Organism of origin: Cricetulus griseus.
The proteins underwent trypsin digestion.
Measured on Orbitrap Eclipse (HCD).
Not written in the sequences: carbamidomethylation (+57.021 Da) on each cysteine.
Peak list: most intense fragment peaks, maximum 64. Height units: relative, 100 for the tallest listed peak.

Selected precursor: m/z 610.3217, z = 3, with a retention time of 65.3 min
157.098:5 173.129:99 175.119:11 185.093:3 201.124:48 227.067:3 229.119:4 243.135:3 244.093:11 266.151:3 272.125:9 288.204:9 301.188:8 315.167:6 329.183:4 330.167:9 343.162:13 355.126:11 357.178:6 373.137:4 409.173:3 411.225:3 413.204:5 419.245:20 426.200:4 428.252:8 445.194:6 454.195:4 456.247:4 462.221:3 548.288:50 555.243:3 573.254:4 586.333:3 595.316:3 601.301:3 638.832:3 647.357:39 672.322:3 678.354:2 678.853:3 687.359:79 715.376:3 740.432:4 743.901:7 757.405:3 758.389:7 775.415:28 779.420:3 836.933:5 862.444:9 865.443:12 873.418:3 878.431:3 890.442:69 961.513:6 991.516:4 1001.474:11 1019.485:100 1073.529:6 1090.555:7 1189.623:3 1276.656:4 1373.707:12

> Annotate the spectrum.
{"157.098": "b2", "244.093": "internal GDA", "272.125": "b3", "301.188": "y3", "315.167": "a4", "343.162": "b4", "357.178": "internal GDAI", "413.204": "y4-NH3", "428.252": "a5", "456.247": "b5", "586.333": "y5", "595.316": "y10 2+", "638.832": "y11 2+", "678.354": "y12-H2O 2+", "678.853": "y12-H2O 2+ 13C", "687.359": "y12 2+", "715.376": "y6", "743.901": "y13 2+", "779.420": "y14 2+", "836.933": "y15 2+", "862.444": "y7", "865.443": "y16 2+", "961.513": "y8", "1073.529": "y9-NH3", "1090.555": "y9", "1189.623": "y10", "1276.656": "y11", "1373.707": "y12"}

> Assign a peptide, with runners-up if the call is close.
VGDAIPSVEVFEREPGK
Probability: 99%
Probably mixed in: SLEDQVEMLR, 2+, precursor 610.31. Ions: y1 175.119, b2 201.124, y2 288.204, b3 330.167, y3 419.245, b4 445.194, y4 548.288, b5 573.254, y5 647.357, b6 672.322, y6 775.415, y7 890.442, y8 1019.485